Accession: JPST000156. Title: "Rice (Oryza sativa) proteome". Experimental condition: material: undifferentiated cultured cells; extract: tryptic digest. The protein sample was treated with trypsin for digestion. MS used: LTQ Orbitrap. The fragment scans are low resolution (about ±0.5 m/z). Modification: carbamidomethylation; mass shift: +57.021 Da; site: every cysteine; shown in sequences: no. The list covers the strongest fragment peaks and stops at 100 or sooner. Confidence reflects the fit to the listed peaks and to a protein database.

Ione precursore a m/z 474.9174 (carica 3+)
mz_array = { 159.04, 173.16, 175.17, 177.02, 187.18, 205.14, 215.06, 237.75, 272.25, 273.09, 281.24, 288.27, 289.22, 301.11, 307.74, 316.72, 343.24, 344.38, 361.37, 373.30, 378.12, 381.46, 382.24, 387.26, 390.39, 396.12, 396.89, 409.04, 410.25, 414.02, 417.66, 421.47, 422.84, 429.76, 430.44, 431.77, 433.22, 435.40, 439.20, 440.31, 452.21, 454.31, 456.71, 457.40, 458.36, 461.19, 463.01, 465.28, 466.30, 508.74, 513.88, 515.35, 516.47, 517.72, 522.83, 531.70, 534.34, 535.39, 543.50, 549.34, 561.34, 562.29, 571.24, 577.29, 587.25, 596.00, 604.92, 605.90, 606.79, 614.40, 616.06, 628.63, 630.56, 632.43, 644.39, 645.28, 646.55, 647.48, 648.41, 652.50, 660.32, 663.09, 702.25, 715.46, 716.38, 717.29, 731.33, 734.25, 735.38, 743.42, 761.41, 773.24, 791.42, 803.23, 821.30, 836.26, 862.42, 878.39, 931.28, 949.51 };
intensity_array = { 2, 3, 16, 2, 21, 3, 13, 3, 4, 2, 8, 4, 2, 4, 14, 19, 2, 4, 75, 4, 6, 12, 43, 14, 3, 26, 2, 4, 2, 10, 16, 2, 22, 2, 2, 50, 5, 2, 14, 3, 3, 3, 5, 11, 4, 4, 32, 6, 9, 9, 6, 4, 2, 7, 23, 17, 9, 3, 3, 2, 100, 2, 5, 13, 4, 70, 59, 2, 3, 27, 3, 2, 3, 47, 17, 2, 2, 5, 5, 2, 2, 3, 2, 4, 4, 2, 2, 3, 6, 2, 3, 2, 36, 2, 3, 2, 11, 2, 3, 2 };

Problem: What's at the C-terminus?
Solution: Arginine, i.e. R.

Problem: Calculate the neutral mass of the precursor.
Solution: First m/z − 1.00728, then × 3: 1421.730 Da.

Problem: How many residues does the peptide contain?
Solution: Length: 12 residues.

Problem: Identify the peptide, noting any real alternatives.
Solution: TIKDEGFASLWR
Confidence: high, 99%

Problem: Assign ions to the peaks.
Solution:
- 561.34: y4+
- 361.37: y2+
- 596.00: y10-H2O++
- 604.92: y10++
- 431.77: b8++
- 632.43: y5+
- 791.42: b7+
- 614.40: y5-H2O+
- 396.12: b7++
- 522.83: b10-H2O++
- 422.84: b8-H2O++
- 187.18: a2+
- 316.72: y5++
- 644.39: b6+
- 531.70: b10++ or y9-H2O++
- 175.17: y1+
- 387.26: b7-H2O++
- 215.06: b2+
- 381.46: y6-H2O++
- 862.42: b8+
- 466.30: b9-H2O++
- 587.25: b5+
- 390.39: y6++
- 949.51: b9+
- 645.28: b6+ 13C
- 562.29: y4+ 13C